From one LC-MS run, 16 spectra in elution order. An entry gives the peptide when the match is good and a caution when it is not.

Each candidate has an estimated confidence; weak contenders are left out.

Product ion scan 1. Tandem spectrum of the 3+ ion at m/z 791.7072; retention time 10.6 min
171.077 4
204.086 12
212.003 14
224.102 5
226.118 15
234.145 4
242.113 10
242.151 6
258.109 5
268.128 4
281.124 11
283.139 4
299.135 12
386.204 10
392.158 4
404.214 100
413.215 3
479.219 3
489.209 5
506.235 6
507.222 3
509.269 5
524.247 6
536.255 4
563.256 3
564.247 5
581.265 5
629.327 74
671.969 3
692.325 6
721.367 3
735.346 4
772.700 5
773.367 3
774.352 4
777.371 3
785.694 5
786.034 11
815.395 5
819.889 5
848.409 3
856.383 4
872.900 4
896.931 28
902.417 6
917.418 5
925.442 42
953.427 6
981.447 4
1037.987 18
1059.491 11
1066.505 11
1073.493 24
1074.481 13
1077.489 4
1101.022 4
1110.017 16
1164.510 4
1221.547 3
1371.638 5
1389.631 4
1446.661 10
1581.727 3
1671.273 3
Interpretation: GPSGPQGPGGPP(ox)GP(ox)KGNSGEPGAP(ox)GSK (65%); else GPSGPQGPGGP(ox)P(ox)GPKGNSGEPGAP(ox)GSK (5%); else something unlisted (30%)
Assignments (top candidate):
mz,ion
404.214,y4
629.327,y7
925.442,y21²⁺
896.931,y20²⁺
1073.493,y12
1037.987,y23²⁺
1110.017,y25²⁺
226.118,internal-PQ
299.135,b4
786.034,parent-NH3³⁺
1066.505,y24²⁺
281.124,b4-H2O
1059.491,b13
386.204,y4-H2O
242.113,b3
506.235,b6-H2O
902.417,y10
242.151,internal-P(ox)K
524.247,b6
258.109,internal-P(ox)GS
224.102,b3-H2O
819.889,y18²⁺
564.247,b7-NH3
1371.638,y15
509.269,internal-PP(ox)GP(ox)K
815.395,y9
581.265,b7
785.694,parent-H2O³⁺
772.700,y26³⁺
234.145,y2
735.346,b9
774.352,b10-H2O
171.077,internal-P(ox)G
1101.022,y25-H2O²⁺
283.139,internal-GPQ
268.128,internal-GPP(ox)
872.900,b20²⁺
848.409,y19²⁺
563.256,b7-H2O
413.215,internal-P(ox)KGN
507.222,b6-NH3
1581.727,y17

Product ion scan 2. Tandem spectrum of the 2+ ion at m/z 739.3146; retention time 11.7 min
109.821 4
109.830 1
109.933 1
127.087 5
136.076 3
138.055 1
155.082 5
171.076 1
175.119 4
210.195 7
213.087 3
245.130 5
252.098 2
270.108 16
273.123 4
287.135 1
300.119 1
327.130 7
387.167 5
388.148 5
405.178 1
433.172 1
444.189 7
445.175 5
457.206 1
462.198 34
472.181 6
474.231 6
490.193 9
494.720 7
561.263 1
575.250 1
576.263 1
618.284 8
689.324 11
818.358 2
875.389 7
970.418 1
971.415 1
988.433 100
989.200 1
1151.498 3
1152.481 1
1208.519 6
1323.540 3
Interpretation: GPDGYP(ox)GEAGSP(ox)GER (75%); else something unlisted (25%)
Assignments:
mz,ion
988.433,y10
462.198,a5
270.108,b3
689.324,y7
490.193,b5
618.284,y6
875.389,y9
494.720,y10²⁺
327.130,b4
472.181,b5-H2O
1208.519,y12
474.231,y4
155.082,b2
127.087,a2
175.119,y1
1151.498,y11
213.087,internal-PD
136.076,imm(Y)
1323.540,y13
818.358,y8
252.098,b3-H2O
971.415,y10-NH3
300.119,internal-P(ox)GE
171.076,internal-P(ox)G
561.263,y5
970.418,y10-H2O
287.135,y2-NH3
433.172,internal-PDGY
457.206,y4-NH3

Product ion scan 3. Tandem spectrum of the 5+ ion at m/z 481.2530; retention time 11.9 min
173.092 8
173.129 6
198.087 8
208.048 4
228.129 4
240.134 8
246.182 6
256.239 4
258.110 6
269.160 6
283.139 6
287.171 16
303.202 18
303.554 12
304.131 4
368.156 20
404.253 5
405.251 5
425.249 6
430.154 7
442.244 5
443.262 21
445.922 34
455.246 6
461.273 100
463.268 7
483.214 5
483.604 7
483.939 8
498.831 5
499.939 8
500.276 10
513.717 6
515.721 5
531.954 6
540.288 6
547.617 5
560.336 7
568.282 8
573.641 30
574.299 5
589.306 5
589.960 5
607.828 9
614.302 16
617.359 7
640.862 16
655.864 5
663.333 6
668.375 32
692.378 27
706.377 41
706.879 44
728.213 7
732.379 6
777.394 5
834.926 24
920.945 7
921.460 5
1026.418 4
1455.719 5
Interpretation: TTTRPTRPKPSGM(ox)PSGN(deam)GVGTGVK picked at isotope +2 (85%); else something unlisted (15%)
Assignments:
mz,ion
461.273,y5
834.926,b16²⁺
443.262,y5-H2O
303.202,y3
640.862,b12²⁺
614.302,b18³⁺
920.945,b18²⁺
560.336,y6
617.359,y7
540.288,b5-NH3
732.379,y8
246.182,y2
404.253,y4
442.244,b4-H2O

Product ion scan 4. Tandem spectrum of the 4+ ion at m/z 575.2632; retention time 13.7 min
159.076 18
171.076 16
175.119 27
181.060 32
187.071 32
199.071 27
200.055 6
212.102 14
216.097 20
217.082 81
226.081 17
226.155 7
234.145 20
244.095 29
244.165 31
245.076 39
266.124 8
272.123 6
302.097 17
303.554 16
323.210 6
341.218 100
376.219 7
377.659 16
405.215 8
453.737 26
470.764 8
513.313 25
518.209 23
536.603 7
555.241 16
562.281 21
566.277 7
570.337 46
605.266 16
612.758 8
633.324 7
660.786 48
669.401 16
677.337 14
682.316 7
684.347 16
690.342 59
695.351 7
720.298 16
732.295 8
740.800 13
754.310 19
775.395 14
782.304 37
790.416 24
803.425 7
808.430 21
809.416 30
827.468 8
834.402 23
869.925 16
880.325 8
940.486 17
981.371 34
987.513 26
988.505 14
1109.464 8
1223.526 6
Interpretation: DEGEGAAGAGDHKDPSLGAGEAASK picked at isotope +1 (99%)
Assignments:
mz,ion
217.082,a2
690.342,y8
245.076,b2
244.095,internal-GEG
987.513,y11
834.402,y18²⁺
562.281,y6
234.145,y2
226.081,internal-GEG-H2O
302.097,b3
869.925,y19²⁺
684.347,y14²⁺
633.324,y7
376.219,y4
803.425,y9
272.123,internal-EAA

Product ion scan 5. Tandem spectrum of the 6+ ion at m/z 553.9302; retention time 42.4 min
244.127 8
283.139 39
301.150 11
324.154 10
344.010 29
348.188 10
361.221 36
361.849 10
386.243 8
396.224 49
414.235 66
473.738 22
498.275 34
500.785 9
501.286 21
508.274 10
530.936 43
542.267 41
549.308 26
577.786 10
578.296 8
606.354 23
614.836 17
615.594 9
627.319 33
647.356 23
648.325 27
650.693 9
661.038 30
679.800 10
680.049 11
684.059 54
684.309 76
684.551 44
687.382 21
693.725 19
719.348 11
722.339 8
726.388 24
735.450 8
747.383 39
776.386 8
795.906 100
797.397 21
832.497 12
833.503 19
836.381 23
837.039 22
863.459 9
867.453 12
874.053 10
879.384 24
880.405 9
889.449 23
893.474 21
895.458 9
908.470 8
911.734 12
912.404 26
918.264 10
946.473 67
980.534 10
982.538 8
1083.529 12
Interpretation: AVGDKLPECEADDGCPKPPEIAHGYVEHSVR (90%)
Assignments:
mz,ion
795.906,y14²⁺
946.473,y8
414.235,internal-GDKL
530.936,y14³⁺
542.267,y9²⁺
747.383,y13²⁺
361.221,y3
498.275,y4
627.319,y5
912.404,y25³⁺
726.388,y6
889.449,y7
837.039,y23³⁺
473.738,y8²⁺
1083.529,y9
301.150,internal-GDK
508.274,internal-PPEIA
361.849,y9³⁺
324.154,internal-PPE
577.786,y10²⁺
908.470,y16²⁺
722.339,b21³⁺

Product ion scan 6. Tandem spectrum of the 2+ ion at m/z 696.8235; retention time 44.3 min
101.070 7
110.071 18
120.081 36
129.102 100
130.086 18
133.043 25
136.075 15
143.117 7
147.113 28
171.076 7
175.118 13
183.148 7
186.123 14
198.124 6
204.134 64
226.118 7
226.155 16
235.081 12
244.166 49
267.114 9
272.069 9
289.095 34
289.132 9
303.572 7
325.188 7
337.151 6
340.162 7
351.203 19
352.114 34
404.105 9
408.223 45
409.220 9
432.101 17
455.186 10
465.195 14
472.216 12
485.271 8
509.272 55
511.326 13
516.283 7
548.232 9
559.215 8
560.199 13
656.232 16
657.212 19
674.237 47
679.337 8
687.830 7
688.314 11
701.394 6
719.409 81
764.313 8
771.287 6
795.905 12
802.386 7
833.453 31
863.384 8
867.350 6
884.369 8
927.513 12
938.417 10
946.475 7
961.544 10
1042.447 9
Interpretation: C(pyrocam)AGC(cam)KNPITGFGK (70%); else something unlisted (30%)
Assignments:
mz,ion
129.102,y1-H2O
719.409,y7
204.134,y2
509.272,y5
674.237,b6
408.223,y4
120.081,imm(F)
289.095,internal-AGC(cam)
833.453,y8
147.113,y1
133.043,imm(C(cam))
351.203,y3
657.212,b6-NH3
130.086,y1-NH3
432.101,b4
656.232,b6-H2O
186.123,y2-H2O
560.199,b5
688.314,parent-NH3²⁺
961.544,y9
404.105,a4
272.069,b3
1042.447,b10
289.132,internal-C(cam)K
884.369,b8
325.188,internal-NPI
516.283,internal-PITGF
867.350,b8-NH3
701.394,y7-H2O
771.287,b7

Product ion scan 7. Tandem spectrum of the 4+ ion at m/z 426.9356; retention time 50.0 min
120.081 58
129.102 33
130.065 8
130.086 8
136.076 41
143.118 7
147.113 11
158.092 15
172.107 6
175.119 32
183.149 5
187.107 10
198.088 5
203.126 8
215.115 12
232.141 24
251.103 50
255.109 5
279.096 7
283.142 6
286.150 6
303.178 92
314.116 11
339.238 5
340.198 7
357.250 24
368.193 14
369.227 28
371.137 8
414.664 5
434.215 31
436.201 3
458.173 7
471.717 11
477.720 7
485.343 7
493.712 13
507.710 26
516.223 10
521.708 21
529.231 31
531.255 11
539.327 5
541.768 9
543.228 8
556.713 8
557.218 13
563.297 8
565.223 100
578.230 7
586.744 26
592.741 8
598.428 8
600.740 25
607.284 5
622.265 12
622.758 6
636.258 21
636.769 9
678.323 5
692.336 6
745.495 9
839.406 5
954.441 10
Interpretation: DWHGVPGQVDAAMAGR + a calcium ion in place of two protons (+37.947 Da) (site open) (90%)
Assignments:
mz,ion
565.223,b10²⁺
303.178,y3
175.119,y1
434.215,y4
507.710,b9²⁺
600.740,b11²⁺
232.141,y2
636.258,b12²⁺
158.092,y1-NH3
215.115,y2-NH3
556.713,b10-NH3²⁺
458.173,b8²⁺
283.142,internal-PGQ
286.150,y3-NH3

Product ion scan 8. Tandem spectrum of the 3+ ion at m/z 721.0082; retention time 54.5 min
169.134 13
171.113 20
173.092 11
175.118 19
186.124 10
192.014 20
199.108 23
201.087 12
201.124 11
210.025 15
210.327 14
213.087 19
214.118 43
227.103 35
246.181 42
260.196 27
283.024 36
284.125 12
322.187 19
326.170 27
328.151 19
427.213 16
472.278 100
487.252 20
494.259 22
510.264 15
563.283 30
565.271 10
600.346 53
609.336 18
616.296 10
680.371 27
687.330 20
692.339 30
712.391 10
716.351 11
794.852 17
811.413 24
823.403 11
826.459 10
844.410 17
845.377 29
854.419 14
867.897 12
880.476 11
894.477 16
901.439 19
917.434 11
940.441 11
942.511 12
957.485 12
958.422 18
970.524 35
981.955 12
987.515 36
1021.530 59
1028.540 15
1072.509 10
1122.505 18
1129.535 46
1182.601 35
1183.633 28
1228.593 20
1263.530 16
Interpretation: TPEVTC(cam)VVVDVSHEDPEVK with a sodium ion in place of a proton (+21.982 Da) (unlocalised) (40%); else something unlisted (60%)
Assignments:
mz,ion
472.278,y4
246.181,y2
845.377,b15²⁺
326.170,internal-PEV
199.108,b2
687.330,y18³⁺
171.113,a2
328.151,b3
958.422,b17²⁺
1122.505,b10
427.213,b4
510.264,b5-H2O
867.897,y15²⁺
981.955,y17²⁺
917.434,y16²⁺
940.441,y8
716.351,y6

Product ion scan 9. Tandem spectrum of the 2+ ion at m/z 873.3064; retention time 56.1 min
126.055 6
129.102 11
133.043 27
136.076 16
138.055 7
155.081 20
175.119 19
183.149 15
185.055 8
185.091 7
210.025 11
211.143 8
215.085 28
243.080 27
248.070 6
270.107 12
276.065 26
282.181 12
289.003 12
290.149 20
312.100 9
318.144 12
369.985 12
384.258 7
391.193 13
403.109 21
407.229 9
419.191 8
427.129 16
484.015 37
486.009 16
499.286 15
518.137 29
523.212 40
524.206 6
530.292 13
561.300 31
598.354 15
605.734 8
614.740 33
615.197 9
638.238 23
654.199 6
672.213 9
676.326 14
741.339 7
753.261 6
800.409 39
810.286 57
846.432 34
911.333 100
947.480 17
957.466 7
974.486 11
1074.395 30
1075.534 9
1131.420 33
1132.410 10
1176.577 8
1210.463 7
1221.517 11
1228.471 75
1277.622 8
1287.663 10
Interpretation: C(pyrocam)VC(cam)DPGYTGDDC(cam)GMR (75%); else something unlisted (25%)
Assignments:
mz,ion
911.333,y8
1228.471,y11
810.286,y7
523.212,y4
1131.420,y10
614.740,y11²⁺
1074.395,y9
518.137,b4
215.085,a2
243.080,b2
133.043,imm(C(cam))
276.065,internal-C(cam)D
638.238,y5
403.109,b3
155.081,internal-PG
175.119,y1
136.076,imm(Y)
318.144,internal-PGY
270.107,internal-DPG
672.213,b6
419.191,internal-PGYT
605.734,y11-H2O²⁺
1210.463,y11-H2O
753.261,y6
654.199,b6-H2O
248.070,internal-C(cam)D-CO

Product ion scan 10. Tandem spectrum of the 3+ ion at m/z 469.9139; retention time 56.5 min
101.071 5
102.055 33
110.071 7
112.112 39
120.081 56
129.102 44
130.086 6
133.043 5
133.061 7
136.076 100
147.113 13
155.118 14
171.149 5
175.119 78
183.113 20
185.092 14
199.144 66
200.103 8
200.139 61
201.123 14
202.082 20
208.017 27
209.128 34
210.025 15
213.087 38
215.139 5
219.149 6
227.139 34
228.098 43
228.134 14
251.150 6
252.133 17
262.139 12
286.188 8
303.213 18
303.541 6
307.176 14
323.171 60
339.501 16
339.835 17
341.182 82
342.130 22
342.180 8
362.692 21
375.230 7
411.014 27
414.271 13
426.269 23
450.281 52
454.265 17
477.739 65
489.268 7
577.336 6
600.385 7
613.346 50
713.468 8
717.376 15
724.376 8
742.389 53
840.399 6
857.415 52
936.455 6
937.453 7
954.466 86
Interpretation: (+26)-ISNIPDEYFKR (90%)
Assignments:
mz,ion
136.076,imm(Y)
954.466,y7
341.182,b3
175.119,y1
199.144,a2
477.739,y7²⁺
200.139,internal-NI-CO
323.171,b3-H2O
120.081,imm(F)
742.389,y5
857.415,y6
450.281,y3
613.346,y4
112.112,a1
213.087,internal-PD
209.128,b2-H2O
227.139,b2
102.055,imm(E)
426.269,a4
342.130,internal-PDE
362.692,y5-H2O²⁺
202.082,internal-SN
303.213,y2
454.265,b4
185.092,internal-PD-CO
307.176,y4²⁺
228.134,internal-NI
724.376,y5-H2O
286.188,y2-NH3
937.453,y7-H2O+i
936.455,y7-H2O

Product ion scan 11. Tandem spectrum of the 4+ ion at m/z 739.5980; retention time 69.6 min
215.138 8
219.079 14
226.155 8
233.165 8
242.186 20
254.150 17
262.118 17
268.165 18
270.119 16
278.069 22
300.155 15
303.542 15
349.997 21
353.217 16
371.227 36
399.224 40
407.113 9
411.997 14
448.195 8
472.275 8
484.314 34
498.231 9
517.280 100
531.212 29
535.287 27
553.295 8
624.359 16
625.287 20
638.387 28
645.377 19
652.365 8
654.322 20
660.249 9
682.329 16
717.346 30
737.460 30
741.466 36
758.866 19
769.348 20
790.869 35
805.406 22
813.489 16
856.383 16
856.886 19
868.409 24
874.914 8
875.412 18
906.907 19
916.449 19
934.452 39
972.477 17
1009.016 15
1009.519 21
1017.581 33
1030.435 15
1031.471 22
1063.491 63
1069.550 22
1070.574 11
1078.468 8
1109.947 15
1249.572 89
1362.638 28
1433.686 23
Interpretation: LKELPGVC(cam)N(deam)ETMM(ox)ALWEEC(cam)KPC(cam)LK picked at isotope +2 (85%); else something unlisted (15%)
Assignments:
mz,ion
517.280,y4
1249.572,y9
1063.491,y8
934.452,y7
371.227,b3
790.869,y12²⁺
484.314,b4
737.460,b7
717.346,y11²⁺
1362.638,y10
638.387,b6
1433.686,y11
805.406,y6
625.287,y9²⁺
242.186,b2
856.886,y13²⁺+i
645.377,y5
916.449,y7-H2O
906.907,y14²⁺
758.866,y12-CH4SO²⁺
875.412,y14-CH4SO²⁺+i
268.165,internal-LPG
254.150,internal-PGV
353.217,b3-H2O
856.383,y13²⁺
219.079,internal-M(ox)A
874.914,y14-CH4SO²⁺
226.155,internal-KP

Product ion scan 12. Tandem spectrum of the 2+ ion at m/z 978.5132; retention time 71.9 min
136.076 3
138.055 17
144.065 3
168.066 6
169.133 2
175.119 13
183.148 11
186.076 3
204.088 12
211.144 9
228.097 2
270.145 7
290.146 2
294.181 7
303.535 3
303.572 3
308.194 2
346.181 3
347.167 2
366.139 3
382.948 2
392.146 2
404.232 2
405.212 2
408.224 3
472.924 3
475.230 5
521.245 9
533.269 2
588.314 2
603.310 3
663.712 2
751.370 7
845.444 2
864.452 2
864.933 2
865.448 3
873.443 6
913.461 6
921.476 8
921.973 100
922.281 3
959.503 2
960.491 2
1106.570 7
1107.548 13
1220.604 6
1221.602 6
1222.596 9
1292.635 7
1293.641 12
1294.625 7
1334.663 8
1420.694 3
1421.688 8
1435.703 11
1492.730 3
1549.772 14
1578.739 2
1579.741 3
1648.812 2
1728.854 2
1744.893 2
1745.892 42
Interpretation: IPPVNTNLENLYLQGN(deam)R (98%)
Assignments:
mz,ion
921.973,y16²⁺
1745.892,y15
1549.772,y13
1107.548,y9
175.119,y1
183.148,a2
1435.703,y12
211.144,b2
1222.596,y10+2i
1334.663,y11
751.370,y6
294.181,internal-PPV
1221.602,y10+i
873.443,y15²⁺
1220.604,y10
913.461,y16-NH3²⁺
475.230,y4
408.224,internal-PPVN
136.076,imm(Y)
290.146,y2
588.314,y5
1728.854,y15-NH3
864.452,y7
864.933,y15-NH3²⁺
347.167,y3
405.212,internal-YLQ
1648.812,y14
308.194,b3

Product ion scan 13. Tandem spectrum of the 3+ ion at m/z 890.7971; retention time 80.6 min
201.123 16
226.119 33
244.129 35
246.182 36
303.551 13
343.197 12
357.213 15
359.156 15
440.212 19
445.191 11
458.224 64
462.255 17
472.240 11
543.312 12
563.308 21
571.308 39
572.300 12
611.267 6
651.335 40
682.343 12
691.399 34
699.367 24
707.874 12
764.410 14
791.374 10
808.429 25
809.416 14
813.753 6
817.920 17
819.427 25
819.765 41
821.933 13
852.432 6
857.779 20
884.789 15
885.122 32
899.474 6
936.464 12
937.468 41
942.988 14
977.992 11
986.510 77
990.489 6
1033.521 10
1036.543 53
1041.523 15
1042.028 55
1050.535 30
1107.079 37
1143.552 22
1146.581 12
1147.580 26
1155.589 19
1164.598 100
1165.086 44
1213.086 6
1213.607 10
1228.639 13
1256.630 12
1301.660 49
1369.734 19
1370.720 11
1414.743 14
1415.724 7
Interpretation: VDKDLQSLEDILHQVEN(deam)KTSEVK picked at isotope +2 (85%); else something unlisted (15%)
Assignments:
mz,ion
458.224,b4
571.308,b5
246.182,y2
691.399,y6
1147.580,b20²⁺
699.367,b6
1143.552,b10
563.308,y5
440.212,b4-H2O
1369.734,b12
817.920,b14²⁺
462.255,y4
359.156,internal-DKD
357.213,y3-H2O
809.416,b14-NH3²⁺
1228.639,a11
1256.630,b11
343.197,b3
543.312,a5
682.343,b6-NH3
472.240,internal-DKDL
445.191,internal-SLED
899.474,b8

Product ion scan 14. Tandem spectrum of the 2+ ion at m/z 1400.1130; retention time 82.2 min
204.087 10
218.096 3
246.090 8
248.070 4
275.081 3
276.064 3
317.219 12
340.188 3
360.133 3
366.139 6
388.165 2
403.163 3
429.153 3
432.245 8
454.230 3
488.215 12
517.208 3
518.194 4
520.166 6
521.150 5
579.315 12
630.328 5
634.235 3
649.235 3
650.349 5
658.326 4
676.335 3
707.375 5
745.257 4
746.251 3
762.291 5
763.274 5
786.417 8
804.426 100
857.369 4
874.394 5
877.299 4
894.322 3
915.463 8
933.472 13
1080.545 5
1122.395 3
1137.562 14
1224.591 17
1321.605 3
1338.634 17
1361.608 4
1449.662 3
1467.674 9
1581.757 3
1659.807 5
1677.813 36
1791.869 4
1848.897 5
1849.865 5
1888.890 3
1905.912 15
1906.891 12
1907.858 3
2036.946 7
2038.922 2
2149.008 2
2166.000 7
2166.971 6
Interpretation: NMN(deam)C(cam)IEMGGNPLENSGFEPGAFDGLK (75%); else N(deam)MNC(cam)IEMGGNPLENSGFEPGAFDGLK (5%); else something unlisted (20%)
Assignments (top candidate):
mz,ion
804.426,y8
1677.813,y16
1338.634,y13
1224.591,y12
1905.912,y19
1137.562,y11
933.472,y9
488.215,internal-PGAFD
317.219,y3
579.315,y5
1467.674,y14
432.245,y4
786.417,y8-H2O
246.090,b2
915.463,y9-H2O
2036.946,y20
2166.000,y21
763.274,b6
1080.545,y10
1659.807,y16-H2O
521.150,b4
650.349,y6
707.375,y7
1848.897,y18
518.194,internal-N(deam)C(cam)IE
745.257,b6-H2O
1791.869,y17
248.070,internal-N(deam)C(cam)-CO
877.299,b7-NH3
1122.395,b10
360.133,internal-MGGN
1321.605,y13-NH3
403.163,internal-C(cam)IE
454.230,internal-NPLE
1449.662,y14-H2O
340.188,internal-PLE
1888.890,y19-NH3
276.064,internal-N(deam)C(cam)
634.235,b5
746.251,b6-NH3
894.322,b7
218.096,a2

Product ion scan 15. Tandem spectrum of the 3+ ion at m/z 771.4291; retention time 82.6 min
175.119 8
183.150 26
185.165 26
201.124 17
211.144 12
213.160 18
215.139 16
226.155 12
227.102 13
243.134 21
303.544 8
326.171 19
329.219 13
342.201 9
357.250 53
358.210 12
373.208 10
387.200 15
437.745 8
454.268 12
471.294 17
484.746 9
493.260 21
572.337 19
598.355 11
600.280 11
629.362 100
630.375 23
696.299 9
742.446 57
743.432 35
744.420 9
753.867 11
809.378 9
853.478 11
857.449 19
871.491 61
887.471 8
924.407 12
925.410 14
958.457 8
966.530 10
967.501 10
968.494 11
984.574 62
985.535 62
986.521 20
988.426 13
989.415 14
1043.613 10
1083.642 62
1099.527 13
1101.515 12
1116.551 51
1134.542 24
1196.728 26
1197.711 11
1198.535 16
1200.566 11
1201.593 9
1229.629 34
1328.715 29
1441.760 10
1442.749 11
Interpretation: KVTFNGLN(-nh3)QMIVIELGTNPLK (30%); else KVTFN(-nh3)GLNQMIVIELGTNPLK (30%); else KVTFNGLNQ(-nh3)MIVIELGTNPLK (15%); else something unlisted (25%)
Assignments (top candidate):
mz,ion
629.362,y6
984.574,y9
1083.642,y10
871.491,y8
742.446,y7
357.250,y3
1116.551,b10
1229.629,b11
1328.715,b12
1196.728,y11
185.165,internal-IV-CO
493.260,b9²⁺
243.134,internal-IE
572.337,y5
857.449,b8
213.160,internal-IV
201.124,internal-VT
471.294,y4
215.139,internal-IE-CO
1099.527,b10-NH3
329.219,b3
211.144,b2-NH3
454.268,y4-NH3
853.478,y8-H2O
967.501,b9-H2O
342.201,internal-VIE
484.746,b9-NH3²⁺

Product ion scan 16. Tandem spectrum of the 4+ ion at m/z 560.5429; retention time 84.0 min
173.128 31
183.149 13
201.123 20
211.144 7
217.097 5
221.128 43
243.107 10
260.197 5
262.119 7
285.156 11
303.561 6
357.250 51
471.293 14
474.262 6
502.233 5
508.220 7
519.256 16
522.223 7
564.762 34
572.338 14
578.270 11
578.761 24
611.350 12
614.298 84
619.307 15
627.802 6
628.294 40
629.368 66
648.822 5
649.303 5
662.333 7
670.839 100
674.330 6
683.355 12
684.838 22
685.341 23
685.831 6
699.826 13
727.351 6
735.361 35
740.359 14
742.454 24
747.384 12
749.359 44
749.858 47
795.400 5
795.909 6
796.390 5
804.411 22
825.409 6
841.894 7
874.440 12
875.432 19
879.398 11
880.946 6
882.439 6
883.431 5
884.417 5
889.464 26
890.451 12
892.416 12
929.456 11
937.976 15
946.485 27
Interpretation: VTFNGLNQMIVIELGTNPLK with a calcium ion in place of two protons (+37.947 Da); the site is not settled (90%)
Assignments:
mz,ion
629.368,y6
357.250,y3
173.128,a2
946.485,y17²⁺
889.464,y16²⁺
804.411,y14²⁺
201.123,b2
519.256,b5
937.976,y17-NH3²⁺
471.293,y4
572.338,y5
747.384,y13²⁺
874.440,b8
892.416,y8-NH3
683.355,y12²⁺
611.350,y6-H2O
285.156,internal-NGL
880.946,y16-NH3²⁺
795.909,y14-H2O²⁺+i
795.400,y14-H2O²⁺
502.233,b5-NH3
260.197,y2

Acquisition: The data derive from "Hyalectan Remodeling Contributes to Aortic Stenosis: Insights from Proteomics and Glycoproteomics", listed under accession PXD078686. The sample was obtained from Homo sapiens. Human aortic valve leaflets from heart transplant donors (controls) and from patients with calcific aortic valve disease, the latter split into noncalcified and calcified regions, were profiled by extracellular matrix proteomics to study hyalectan remodelling. This dataset holds the guanidine hydrochloride (core matrisome) extracts. Experimental condition: material: aortic valve leaflet; extract: 4 M guanidine hydrochloride extract (core matrisome), deglycosylated. Digested with trypsin. Setup: Q Exactive HF, HCD.